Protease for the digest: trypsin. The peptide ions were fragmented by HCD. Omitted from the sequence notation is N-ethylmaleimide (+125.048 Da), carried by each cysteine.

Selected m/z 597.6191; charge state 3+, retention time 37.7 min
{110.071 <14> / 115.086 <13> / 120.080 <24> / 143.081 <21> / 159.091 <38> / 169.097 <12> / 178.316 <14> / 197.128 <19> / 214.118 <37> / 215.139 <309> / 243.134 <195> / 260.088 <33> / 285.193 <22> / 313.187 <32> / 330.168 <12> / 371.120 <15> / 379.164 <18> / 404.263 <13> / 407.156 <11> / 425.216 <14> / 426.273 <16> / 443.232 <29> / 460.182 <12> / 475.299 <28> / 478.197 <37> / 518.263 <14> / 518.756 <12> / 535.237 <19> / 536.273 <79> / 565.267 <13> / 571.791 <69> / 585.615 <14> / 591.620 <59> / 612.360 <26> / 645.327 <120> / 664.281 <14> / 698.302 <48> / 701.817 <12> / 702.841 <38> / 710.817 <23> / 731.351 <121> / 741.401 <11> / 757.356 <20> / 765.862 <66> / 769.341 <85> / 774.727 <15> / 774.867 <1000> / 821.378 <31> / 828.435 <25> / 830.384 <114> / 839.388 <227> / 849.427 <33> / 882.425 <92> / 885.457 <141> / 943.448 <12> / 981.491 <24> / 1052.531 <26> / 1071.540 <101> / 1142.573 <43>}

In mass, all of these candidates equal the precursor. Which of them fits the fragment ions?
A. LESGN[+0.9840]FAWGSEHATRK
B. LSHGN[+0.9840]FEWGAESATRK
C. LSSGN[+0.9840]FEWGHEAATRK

A, peptide LESGN[+0.9840]FAWGSEHATRK. Count the b and y ions that match: 18 for A, 3 for B and 3 for C.

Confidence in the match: 0.99
Peaks accounted for: {"y(14)^2": 774.867, "a(2)": 215.139, "y(15)^2": 839.388, "b(2)": 243.134, "y(8)": 885.457, "y(13)^2": 731.351, "y(11)^2": 645.327, "y(15)-H2O^2": 830.384, "y(9)": 1071.540, "y(9)^2": 536.273, "y(10)^2": 571.791, "y(14)-H2O^2": 765.862, "precursor-H2O^3": 591.620, "y(10)": 1142.573, "y(12)^2": 702.841, "immonium W": 159.091, "int. SGN[+0.9840]": 260.088, "y(8)^2": 443.232, "y(4)": 475.299, "y(5)": 612.360, "y(7)": 828.435, "immonium F": 120.080, "immonium H": 110.071, "y(3)": 404.263, "int. WGSE": 460.182, "b(3)": 330.168, "y(6)": 741.401, "int. SGN[+0.9840]F": 407.156}